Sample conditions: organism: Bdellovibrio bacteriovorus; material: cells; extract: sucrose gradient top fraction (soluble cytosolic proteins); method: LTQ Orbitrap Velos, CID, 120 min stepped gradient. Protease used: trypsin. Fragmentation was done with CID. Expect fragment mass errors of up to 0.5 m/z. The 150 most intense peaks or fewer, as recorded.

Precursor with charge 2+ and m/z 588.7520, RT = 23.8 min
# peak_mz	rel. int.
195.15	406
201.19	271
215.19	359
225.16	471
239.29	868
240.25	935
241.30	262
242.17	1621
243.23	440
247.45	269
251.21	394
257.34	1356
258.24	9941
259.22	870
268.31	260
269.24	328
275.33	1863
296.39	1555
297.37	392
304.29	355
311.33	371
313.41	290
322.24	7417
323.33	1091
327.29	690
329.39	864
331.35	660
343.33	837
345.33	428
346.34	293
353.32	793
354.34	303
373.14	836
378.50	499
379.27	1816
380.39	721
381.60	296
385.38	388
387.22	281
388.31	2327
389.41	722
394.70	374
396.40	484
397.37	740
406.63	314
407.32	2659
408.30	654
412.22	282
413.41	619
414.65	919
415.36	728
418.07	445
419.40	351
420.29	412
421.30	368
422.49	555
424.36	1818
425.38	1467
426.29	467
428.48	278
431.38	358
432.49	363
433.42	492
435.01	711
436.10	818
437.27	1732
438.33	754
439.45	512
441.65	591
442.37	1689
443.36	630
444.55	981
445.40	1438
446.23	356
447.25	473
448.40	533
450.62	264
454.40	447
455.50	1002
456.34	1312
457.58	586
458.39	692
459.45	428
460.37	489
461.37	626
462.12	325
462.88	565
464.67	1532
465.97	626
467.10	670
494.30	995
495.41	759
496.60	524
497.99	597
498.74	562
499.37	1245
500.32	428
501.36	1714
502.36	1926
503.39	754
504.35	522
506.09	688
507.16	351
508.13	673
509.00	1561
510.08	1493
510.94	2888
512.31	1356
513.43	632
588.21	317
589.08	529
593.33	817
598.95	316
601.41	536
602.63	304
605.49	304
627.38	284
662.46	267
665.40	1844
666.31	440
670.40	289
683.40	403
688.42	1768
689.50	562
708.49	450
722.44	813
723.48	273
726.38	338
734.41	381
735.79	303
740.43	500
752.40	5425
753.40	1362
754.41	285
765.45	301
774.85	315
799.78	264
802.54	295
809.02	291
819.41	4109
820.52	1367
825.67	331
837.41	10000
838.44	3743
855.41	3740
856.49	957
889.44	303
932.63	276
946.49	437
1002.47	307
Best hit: ETGHSVEDM(ox)R
Certainty: high, 99%
Modified residues: oxidation on M9; Molecular formula: C45H73N15O20S; Mass error: +1.5 ppm; Explained intensity: 33%; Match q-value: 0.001; From protein: Glycerol-3-phosphate dehydrogenase (B9G79_17285, A0A1Z3NCN3); Location: 434-443; Organism: Bdellovibrio bacteriovorus
Interpreted peaks: y_2 at 322.24, b_4-H2O at 407.32, b_4-H2O iso1 at 408.30, y_3 at 437.27, y_7++ at 445.40, b_5-H2O at 494.30, b_5 at 512.31, b_5 iso1 at 513.43, b_6-H2O at 593.33, y_5 at 665.40, y_5 iso1 at 666.31, b_7-H2O at 722.44, b_7-H2O iso1 at 723.48, y_6-H2O at 734.41, b_7 at 740.43, y_6 at 752.40, y_6 iso1 at 753.40, b_8-H2O at 837.41, b_8-H2O iso1 at 838.44, b_8 at 855.41, b_8 iso1 at 856.49, y_7 at 889.44, y_8 at 946.49, b_9 at 1002.47